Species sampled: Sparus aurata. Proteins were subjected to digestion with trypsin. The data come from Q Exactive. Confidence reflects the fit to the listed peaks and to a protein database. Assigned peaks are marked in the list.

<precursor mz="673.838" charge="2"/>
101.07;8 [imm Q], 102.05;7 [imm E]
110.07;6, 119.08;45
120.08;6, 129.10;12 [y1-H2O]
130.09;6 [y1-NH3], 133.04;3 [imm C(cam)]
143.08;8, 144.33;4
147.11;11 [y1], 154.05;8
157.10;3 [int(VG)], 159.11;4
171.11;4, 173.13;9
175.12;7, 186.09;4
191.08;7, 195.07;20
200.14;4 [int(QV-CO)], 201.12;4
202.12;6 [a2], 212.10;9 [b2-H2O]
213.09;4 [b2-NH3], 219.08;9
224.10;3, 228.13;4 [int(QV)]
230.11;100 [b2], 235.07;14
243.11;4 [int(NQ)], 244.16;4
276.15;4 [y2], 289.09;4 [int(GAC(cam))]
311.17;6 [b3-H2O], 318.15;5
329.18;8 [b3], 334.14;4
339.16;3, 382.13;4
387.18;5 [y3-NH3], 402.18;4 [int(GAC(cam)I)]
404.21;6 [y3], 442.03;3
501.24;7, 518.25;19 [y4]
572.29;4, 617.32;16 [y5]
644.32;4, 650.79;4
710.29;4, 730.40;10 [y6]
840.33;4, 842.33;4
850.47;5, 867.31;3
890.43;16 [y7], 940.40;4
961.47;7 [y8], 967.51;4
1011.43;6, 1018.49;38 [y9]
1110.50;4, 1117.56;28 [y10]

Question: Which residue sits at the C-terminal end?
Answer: Lysine, K.

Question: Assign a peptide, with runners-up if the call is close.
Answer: TQVGAC(cam)IVNQEK
Assignment confidence: firm

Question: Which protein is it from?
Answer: Deoxycytidylate deaminase (A0A671XA58), residues 65 to 76 (not unique: other genes encoding it, 3).

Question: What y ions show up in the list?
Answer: y1, y2, y3, y4, y5, y6, y7, y8, y9 and y10.

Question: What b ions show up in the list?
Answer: b2 and b3.